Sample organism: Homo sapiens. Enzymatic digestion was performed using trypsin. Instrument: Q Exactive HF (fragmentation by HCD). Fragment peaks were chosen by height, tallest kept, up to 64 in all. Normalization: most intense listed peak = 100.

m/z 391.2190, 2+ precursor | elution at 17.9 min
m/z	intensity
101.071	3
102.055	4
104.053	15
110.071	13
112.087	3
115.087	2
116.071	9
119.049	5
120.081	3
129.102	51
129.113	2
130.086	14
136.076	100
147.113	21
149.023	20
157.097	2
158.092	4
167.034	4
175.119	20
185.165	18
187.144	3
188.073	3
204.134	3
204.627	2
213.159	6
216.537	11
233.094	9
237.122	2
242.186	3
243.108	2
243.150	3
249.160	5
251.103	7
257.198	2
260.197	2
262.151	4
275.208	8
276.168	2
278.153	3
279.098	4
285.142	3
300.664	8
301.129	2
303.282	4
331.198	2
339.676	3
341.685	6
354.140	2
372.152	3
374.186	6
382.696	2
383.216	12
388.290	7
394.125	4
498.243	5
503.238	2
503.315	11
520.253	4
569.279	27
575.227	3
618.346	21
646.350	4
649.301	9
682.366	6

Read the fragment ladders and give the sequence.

The precursor ion (m/z 391.2190, charge 2+) has a neutral mass of 780.423 Da.

The y ladder begins at 19.018 (water plus a proton) and is read from the C-terminus:
y1 175.119: +156.101 = R
y3 383.216: +208.097 = a gap that fits A + H (order open)
y4 498.243: +115.027 = D
y5 569.279: +71.036 = A
y6 682.366: +113.087 = L/I
Between the last y ion and the whole peptide (MH+): 99.06 = V

Combined: VLAD<208.097>R. These steps give only the mass of each gap. I and L are not distinguished.

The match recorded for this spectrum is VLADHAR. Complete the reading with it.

208.097 Da is HA, whose residues add up to 208.096.
Calculated mass 780.424 Da; observed 780.423 Da.

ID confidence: 0.99
Explained peaks: 110.071 immonium H, 112.087 immonium R-NH3, 129.113 immonium R, 158.092 y1-NH3, 175.119 y1, 185.165 a2, 213.159 b2, 285.142 y5²⁺, 341.685 y6²⁺, 383.216 y3, 498.243 y4, 569.279 y5, 682.366 y6